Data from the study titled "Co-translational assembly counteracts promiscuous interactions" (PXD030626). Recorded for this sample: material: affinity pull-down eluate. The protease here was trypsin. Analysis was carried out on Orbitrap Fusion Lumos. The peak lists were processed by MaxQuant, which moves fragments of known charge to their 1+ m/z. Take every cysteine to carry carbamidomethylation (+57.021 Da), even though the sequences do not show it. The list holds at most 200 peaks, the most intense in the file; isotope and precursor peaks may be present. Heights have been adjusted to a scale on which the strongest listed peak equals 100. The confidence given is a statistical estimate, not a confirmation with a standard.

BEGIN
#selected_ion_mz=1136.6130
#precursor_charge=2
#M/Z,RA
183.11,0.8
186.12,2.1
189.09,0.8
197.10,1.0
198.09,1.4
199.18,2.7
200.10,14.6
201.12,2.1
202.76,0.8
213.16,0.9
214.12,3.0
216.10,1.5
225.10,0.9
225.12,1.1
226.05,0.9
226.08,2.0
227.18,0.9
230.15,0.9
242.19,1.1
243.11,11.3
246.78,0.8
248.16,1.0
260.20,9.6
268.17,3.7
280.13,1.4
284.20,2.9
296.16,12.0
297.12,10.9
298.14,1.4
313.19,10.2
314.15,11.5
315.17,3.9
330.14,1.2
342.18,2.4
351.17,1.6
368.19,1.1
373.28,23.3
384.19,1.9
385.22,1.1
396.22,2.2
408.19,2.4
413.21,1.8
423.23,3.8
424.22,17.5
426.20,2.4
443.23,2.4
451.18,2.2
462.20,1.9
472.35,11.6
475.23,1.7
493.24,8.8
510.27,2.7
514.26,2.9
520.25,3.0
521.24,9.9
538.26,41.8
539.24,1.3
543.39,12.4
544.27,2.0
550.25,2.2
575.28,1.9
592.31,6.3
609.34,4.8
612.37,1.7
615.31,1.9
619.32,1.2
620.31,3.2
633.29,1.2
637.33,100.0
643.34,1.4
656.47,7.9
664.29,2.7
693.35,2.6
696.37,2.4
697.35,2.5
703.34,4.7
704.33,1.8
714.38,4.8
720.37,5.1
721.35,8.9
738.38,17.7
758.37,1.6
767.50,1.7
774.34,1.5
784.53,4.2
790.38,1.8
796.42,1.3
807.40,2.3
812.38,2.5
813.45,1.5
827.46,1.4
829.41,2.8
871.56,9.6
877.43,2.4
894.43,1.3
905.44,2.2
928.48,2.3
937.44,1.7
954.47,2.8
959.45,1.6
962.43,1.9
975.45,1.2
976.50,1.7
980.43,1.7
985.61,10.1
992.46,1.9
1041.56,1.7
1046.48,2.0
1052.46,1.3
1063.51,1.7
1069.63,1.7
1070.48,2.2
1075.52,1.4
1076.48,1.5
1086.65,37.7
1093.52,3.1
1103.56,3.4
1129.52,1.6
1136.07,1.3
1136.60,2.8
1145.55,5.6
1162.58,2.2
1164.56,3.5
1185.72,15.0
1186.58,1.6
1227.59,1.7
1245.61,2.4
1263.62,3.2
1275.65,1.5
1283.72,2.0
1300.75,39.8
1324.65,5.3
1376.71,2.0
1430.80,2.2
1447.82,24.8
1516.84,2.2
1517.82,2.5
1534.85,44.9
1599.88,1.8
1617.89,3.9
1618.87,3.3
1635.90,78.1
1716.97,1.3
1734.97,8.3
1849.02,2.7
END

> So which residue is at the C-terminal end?
Lysine, written K.

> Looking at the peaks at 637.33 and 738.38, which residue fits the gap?
The observed gap, 101.05, agrees with the residue mass of threonine (T), 101.05.

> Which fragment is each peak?
int(VT-H2O) (183.11), int(NV-CO) (186.12), int(TS) (189.09), int(TN-H2O) (198.09), int(LL-CO) (199.18), int(AQ) (200.10), int(VT) (201.12), int(VL) (213.16), int(NV) (214.12), int(TN) (216.10), b2 (225.12), int(LL) (227.18), y2-H2O (242.19), int(QN) (243.11), y2 (260.20), a3 (268.17), int(LAV) (284.20), b3 (296.16), int(LAQ) (313.19), int(AQN) (314.15), int(NVT) (315.17), int(NSQ) (330.14), int(QNV) (342.18), y3 (373.28), a4 (396.22), int(AQNV) (413.21), b4 (424.22), int(QNVT) (443.23), int(TSFD) (451.18), y4 (472.35), a5 (510.27), b5-H2O (520.25), b5-NH3 (521.24), b5 (538.26), y5 (543.39), a6 (609.34), b6-H2O (619.32), b6-NH3 (620.31), b6 (637.33), y6 (656.47), b7-H2O (720.37), b7-NH3 (721.35), b7 (738.38), y7-NH3 (767.50), y7 (784.53), b8-H2O (807.40), y8 (871.56), b9-H2O (954.47), y9 (985.61), y10-NH3 (1069.63), b10-NH3 (1070.48), y10 (1086.65), y11 (1185.72), b11 (1186.58), y12-NH3 (1283.72), y12 (1300.75), y13-NH3 (1430.80), y13 (1447.82), y14-H2O (1516.84), y14-NH3 (1517.82), y14 (1534.85), y15-H2O (1617.89), y15 (1635.90), y16-H2O (1716.97), y16 (1734.97), y17 (1849.02)

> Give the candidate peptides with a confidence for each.
* [-17.0265]-QLAQNVTSFDVTNSQLAVLLK (0.99)

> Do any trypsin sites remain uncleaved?
No missed cleavages.

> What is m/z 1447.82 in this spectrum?
The ion y13 accounts for m/z 1447.82: the last 13 residues (FDVTNSQLAVLLK), charge 1+.